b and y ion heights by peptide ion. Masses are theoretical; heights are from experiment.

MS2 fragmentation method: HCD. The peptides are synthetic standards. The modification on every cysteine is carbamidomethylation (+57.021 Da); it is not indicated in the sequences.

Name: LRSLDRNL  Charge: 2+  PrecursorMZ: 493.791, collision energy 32
132.102 1 y_1
270.192 3 b_2
357.224 3 b_3
371.222 8 b_6^2
402.246 10 y_3
428.243 6 b_7^2
437.249 100 y_7^2
470.309 1 b_4
517.273 3 y_4
585.336 13 b_5
630.357 3 y_5
717.389 17 y_6

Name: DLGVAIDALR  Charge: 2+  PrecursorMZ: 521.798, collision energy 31
175.119 8 y_1
229.118 30 b_2
286.140 61 b_3
288.203 2 y_2
359.240 11 y_3
385.208 10 b_4
456.245 5 b_5
474.267 18 y_4
587.351 26 y_5
658.388 100 y_6
757.457 11 y_7
814.478 69 y_8

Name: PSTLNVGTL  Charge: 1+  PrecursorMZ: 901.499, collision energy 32
132.102 2 y_1
185.092 11 b_2
233.150 5 y_2
286.140 55 b_3
290.171 5 y_3
389.239 3 y_4
399.224 38 b_4
503.282 8 y_5
513.267 100 b_5
612.335 87 b_6
669.357 7 b_7
770.404 8 b_8

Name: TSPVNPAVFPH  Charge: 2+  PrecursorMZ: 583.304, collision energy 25
156.077 2 y_1
189.087 6 b_2
253.130 9 y_2
286.140 1 b_3
385.208 3 b_4
391.203 3 y_7^2
400.198 8 y_3
489.264 100 y_9^2
499.251 4 b_5
532.780 5 y_10^2
570.303 2 y_5
667.356 26 y_6
766.409 2 b_8
781.399 15 y_7
880.468 3 y_8
977.520 10 y_9

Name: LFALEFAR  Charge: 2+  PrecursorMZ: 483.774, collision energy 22
175.119 1 y_1
246.156 2 y_2
261.160 48 b_2
332.197 21 b_3
353.698 2 y_6^2
393.224 8 y_3
427.232 6 y_7^2
445.281 3 b_4
522.267 21 y_4
574.324 1 b_5
635.351 25 y_5
706.388 100 y_6
853.457 12 y_7

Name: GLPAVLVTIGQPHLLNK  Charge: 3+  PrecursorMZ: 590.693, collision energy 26
171.113 18 b_2
261.156 6 y_2
268.166 29 b_3
361.221 12 y_6^2
438.271 12 b_5
453.761 12 y_8^2
510.303 12 y_9^2
551.355 6 b_6
560.827 41 y_10^2
610.362 47 y_11^2
666.904 53 y_12^2
716.438 53 y_13^2
721.436 41 y_6
751.956 24 y_14^2
800.483 100 y_15^2
906.516 29 y_8
1019.600 6 y_9
1120.647 12 y_10

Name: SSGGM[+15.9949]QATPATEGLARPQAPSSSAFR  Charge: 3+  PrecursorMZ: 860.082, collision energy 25
436.150 6 b_5
564.208 6 b_6
602.315 2 y_11^2
635.245 9 b_7
637.834 3 y_12^2
722.886 5 y_14^2
736.293 11 b_8
787.408 3 y_15^2
837.932 5 y_16^2
873.450 3 y_17^2
921.977 100 y_18^2
972.500 50 y_19^2
1008.019 30 y_20^2
1047.522 2 y_10
1072.048 17 y_21^2